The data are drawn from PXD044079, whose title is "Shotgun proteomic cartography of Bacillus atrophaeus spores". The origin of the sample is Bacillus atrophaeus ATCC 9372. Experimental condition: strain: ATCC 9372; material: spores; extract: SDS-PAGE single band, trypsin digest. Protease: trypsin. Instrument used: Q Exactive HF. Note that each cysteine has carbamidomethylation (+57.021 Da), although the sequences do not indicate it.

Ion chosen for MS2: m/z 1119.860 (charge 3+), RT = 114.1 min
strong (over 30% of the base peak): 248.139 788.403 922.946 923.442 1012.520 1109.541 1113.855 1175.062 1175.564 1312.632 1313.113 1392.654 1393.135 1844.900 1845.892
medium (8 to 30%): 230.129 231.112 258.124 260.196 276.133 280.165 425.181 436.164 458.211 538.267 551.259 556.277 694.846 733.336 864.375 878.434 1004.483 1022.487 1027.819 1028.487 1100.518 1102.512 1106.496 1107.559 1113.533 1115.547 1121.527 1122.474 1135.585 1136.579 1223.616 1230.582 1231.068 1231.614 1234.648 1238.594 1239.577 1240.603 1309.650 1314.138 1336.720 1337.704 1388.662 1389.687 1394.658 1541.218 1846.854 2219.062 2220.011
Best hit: QFPSICFQ[+0.9840]MPLYPMIDDRNNTPSTNEIK
Probability: 85%
Chemical formula: C147H225N37O47S3
Calculated mass: 3356.5516 Da
Cleavages seen: 11 of 27
Protein: Carboxylesterase (BATR1942_06670, A0ABN3ZDQ0)
Location: 173-200
Taxon: Bacillus atrophaeus
Residues the ladder does not order: Q1-F2, P3-I5, P10-L11, P13-D16, D17-T21, P22-E26, I27-K28
Labelled peaks: 248.14 = a2; 258.12 = b2-H2O; 260.20 = y2; 276.13 = b2; 556.28 = b5-NH3; 694.85 = y12++; 733.34 = b6; 788.40 = y7; 922.95 = y16++; 923.44 = y16++ isotope; 1004.48 = y17++; 1100.52 = y10-NH3; 1109.54 = y19++; 1113.86 = precursor-H2O+++; 1122.47 = b9-H2O; 1175.06 = y20++; 1175.56 = y20++ isotope; 1230.58 = y21-H2O++; 1231.07 = y21-NH3++; 1239.58 = y21++; 1313.11 = y22++; 1388.66 = y12; 1393.14 = y23++; 1844.90 = y16; 1845.89 = y16 isotope